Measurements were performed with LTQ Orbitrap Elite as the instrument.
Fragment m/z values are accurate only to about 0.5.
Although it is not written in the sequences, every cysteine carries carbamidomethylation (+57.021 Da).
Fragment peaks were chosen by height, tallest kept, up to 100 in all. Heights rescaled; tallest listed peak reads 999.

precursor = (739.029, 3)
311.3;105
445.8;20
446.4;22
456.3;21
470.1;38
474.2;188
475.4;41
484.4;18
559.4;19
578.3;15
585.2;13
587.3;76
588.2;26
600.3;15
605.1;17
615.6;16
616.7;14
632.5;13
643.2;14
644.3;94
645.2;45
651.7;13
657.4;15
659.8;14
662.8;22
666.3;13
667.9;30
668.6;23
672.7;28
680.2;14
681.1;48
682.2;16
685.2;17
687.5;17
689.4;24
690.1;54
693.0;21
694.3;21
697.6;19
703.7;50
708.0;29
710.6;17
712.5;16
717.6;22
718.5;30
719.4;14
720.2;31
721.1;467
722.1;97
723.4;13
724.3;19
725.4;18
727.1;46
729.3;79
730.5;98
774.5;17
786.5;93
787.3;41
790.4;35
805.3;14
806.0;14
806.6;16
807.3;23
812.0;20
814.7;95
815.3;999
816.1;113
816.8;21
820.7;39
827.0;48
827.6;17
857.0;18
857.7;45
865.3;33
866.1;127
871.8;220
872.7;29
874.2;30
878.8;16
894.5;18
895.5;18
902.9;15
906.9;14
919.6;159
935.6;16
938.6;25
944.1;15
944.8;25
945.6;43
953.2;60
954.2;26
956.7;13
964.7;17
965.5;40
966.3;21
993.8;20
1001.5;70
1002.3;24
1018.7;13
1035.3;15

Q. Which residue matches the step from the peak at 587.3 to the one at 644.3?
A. The spacing of 57.0 matches glycine (G), whose residue mass is 57.0.

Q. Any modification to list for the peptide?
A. Yes, it bears ammonia loss on the N-terminus.

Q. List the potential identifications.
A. (-17.03)-QAQYLGMPINGPFKPDHYR [99%]

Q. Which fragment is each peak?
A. 311.3 (b3), 474.2 (b4), 587.3 (b5), 588.2 (b5+i), 644.3 (b6), 645.2 (b6+i), 721.1 (y12²⁺), 786.5 (y13²⁺), 814.7 (y14²⁺), 871.8 (y15²⁺)

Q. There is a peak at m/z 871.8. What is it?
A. m/z 871.8 corresponds to y15²⁺, i.e. the last 15 residues (LGMPINGPFKPDHYR), charge 2+.

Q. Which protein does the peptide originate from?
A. Adenosylhomocysteinase (Ahcy, P50247), residues 413 to 431.